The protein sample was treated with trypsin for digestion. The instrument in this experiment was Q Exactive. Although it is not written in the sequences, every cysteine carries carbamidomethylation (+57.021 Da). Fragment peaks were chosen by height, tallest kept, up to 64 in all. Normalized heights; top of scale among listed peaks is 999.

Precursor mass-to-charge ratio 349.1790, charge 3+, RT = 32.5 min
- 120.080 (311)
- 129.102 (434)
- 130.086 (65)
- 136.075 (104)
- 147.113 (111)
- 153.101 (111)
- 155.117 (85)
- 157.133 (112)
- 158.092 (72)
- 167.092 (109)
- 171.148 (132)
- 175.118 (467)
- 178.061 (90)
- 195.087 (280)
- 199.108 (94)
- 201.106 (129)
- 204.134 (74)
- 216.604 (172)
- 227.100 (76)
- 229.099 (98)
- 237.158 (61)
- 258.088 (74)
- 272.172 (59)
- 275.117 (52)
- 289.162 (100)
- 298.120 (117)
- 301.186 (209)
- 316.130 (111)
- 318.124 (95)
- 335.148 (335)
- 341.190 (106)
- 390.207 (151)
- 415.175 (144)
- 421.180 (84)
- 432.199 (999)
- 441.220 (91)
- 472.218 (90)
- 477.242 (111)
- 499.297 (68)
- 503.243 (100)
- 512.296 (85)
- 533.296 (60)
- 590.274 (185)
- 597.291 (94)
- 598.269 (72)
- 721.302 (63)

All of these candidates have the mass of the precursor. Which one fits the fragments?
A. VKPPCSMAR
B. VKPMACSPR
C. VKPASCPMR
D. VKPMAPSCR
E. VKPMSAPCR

E

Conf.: 98%
Fragment matches: [(175.118, "y1"), (335.148, "y2"), (432.199, "y3"), (216.604, "y3²⁺"), (503.243, "y4"), (590.274, "y5"), (721.302, "y6"), (158.092, "y1-NH3"), (318.124, "y2-NH3"), (415.175, "y3-NH3"), (298.120, "internal PMS-H2O"), (316.130, "internal PMS")]